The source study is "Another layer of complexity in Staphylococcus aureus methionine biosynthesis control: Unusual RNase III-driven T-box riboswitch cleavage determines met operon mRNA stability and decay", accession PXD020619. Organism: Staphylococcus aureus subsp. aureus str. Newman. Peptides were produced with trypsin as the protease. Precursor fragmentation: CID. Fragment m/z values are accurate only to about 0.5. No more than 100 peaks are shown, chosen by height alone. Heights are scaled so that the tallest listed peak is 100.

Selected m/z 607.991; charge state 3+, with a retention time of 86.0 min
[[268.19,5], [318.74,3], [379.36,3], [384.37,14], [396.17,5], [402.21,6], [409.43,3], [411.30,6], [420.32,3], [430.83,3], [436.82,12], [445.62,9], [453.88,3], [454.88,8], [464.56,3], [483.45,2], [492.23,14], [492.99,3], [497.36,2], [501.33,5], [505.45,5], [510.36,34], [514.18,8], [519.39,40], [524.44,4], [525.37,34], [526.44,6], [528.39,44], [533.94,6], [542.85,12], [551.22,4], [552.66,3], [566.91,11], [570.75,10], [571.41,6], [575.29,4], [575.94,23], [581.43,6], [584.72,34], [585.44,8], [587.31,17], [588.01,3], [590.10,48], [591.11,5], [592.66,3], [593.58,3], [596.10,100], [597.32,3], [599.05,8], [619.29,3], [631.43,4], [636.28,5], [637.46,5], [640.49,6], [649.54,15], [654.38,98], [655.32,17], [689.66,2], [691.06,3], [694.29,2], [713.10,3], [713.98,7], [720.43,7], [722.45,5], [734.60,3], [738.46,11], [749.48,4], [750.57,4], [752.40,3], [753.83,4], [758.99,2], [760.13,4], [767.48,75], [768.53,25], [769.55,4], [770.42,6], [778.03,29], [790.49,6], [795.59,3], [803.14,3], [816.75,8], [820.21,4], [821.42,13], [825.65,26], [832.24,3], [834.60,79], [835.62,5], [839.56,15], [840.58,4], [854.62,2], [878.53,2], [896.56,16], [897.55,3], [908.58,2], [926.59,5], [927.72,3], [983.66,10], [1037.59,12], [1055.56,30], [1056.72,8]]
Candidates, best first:
  EIR[+10.0083]DLTTSEIEEQIK[+8.0142] (prob. 0.99)
Modifications: a heavy SILAC label on R3 and a heavy SILAC label on K15 | Theoretical neutral mass: 1820.9486 Da | Explained intensity: 59% | Bond coverage: 9 of 14 | From protein: Large ribosomal subunit protein uL29 (rpmC, P66172) | Position in protein: 5-19 | Protein's organism: Staphylococcus aureus | Order taken from the database: E1-I2, R3-T6, E12-Q13
Fragment matches: y2 at 268.19, y4 at 525.37, y5 at 654.38, y6 at 767.48, y6²⁺ at 384.37, y7 at 896.56, y8 at 983.66, y8²⁺ at 492.23, y9²⁺ at 542.85, y13²⁺ at 790.49, b6 at 738.46, b7 at 839.56, b8 at 926.59, b9 at 1055.56, b9²⁺ at 528.39, b10²⁺ at 584.72, b11²⁺ at 649.54, b13²⁺ at 778.03, b14²⁺ at 834.60, y6-H2O at 749.48, b6-H2O at 720.43, b9-H2O at 1037.59, b9-H2O²⁺ at 519.39, b10-H2O²⁺ at 575.94, b14-H2O²⁺ at 825.65, y4 isotope at 526.44, y5 isotope at 655.32, y6 isotope at 768.53, b7 isotope at 840.58, y7 isotope at 897.55, b8 isotope at 927.72, b9 isotope at 1056.72